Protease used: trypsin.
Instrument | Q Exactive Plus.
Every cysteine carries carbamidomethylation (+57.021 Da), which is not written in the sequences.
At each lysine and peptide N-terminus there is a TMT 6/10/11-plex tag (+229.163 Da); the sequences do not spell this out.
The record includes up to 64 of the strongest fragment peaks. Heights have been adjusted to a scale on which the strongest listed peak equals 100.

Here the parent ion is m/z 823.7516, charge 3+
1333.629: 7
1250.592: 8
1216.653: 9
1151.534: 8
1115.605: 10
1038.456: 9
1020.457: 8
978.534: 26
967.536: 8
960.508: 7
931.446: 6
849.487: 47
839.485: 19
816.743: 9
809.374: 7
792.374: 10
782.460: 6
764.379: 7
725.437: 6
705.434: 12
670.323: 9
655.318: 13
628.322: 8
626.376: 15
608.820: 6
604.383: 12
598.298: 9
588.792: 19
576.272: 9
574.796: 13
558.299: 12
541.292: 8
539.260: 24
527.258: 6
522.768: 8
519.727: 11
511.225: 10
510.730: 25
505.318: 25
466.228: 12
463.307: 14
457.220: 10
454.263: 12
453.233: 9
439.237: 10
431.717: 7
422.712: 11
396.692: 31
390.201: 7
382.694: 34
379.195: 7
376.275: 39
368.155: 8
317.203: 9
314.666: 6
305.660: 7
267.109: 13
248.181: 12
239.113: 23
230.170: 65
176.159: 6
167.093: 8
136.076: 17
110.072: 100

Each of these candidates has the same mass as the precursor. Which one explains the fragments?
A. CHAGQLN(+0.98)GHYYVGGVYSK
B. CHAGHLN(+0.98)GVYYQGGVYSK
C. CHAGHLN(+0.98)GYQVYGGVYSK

Answer: B
The matched b and y ions number 10 for A, 17 for B and 14 for C.

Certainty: 95%
Annotation: 110.072 -> Imm-H, 230.170 -> intact tag, 376.275 -> y1, 396.692 -> b5^2+, 539.260 -> b8^2+, 588.792 -> b9^2+, 839.485 -> y6, 136.076 -> Imm-Y, 626.376 -> y3, 463.307 -> y2, 655.318 -> b4, 792.374 -> b5, 453.233 -> b6^2+, 598.298 -> b3, 670.323 -> b10^2+, 967.536 -> y7, 390.201 -> b1, 764.379 -> a5, 527.258 -> b2, 782.460 -> y5, 725.437 -> y4